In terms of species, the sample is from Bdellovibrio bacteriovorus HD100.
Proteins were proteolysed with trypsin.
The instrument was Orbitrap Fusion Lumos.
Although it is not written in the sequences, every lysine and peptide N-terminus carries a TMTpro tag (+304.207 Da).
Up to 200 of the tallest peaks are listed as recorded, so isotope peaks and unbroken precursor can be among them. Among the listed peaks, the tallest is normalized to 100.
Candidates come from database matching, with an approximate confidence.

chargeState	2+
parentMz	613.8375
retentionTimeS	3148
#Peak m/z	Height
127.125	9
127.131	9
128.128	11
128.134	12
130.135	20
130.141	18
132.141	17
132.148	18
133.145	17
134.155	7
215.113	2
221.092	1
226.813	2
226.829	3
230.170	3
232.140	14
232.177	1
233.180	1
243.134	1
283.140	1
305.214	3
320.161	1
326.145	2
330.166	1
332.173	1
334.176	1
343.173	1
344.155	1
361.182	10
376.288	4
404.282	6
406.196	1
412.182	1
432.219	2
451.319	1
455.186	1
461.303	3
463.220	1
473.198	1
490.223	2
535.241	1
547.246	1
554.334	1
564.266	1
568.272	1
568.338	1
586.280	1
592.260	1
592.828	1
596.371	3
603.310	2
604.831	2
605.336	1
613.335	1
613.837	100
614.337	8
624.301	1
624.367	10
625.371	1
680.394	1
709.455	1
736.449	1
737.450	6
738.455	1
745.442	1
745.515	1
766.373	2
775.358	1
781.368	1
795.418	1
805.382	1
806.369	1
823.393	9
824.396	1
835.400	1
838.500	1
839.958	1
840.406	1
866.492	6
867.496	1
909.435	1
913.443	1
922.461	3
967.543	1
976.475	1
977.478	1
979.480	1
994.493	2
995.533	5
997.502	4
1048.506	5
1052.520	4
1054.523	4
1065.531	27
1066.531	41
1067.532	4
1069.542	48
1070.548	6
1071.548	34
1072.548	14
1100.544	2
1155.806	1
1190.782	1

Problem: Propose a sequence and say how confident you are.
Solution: VGYLEEGR
Assignment confidence: almost certain

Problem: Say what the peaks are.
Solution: reporter ion 127.125, reporter ion 127.131, reporter ion 128.128, reporter ion 128.134, reporter ion 130.135, reporter ion 130.141, reporter ion 132.141, reporter ion 132.148, reporter ion 133.145, reporter ion 134.155, y2-NH3 215.113, y2 232.140, cleaved tag 305.214, int. GYL 334.176, y3-H2O 343.173, y3-NH3 344.155, y3 361.182, a1 376.288, b1 404.282, int. YLE 406.196, b2 461.303, int. GYLE 463.220, y4-NH3 473.198, y4 490.223, int. YLEE 535.241, y5-NH3 586.280, a3 596.371, y5 603.310, prec-H2O 2+ 604.831, prec-H2O 2+ isotope 605.336, prec 2+ 613.837, prec 2+ isotope 614.337, b3 624.367, b3 isotope 625.371, a4 709.455, b4 737.450, b4 isotope 738.455, y6 766.373, y7-H2O 805.382, y7-NH3 806.369, y7 823.393, y7 isotope 824.396, a5 838.500, b5 866.492, b5 isotope 867.496, a6 967.543, b6 995.533
Another precursor seems to contribute: FLDDQER/2 at m/z 613.82, with y3 432.219, y4 547.246, b3 680.394, y6 775.358, b4 795.418, b6 1052.520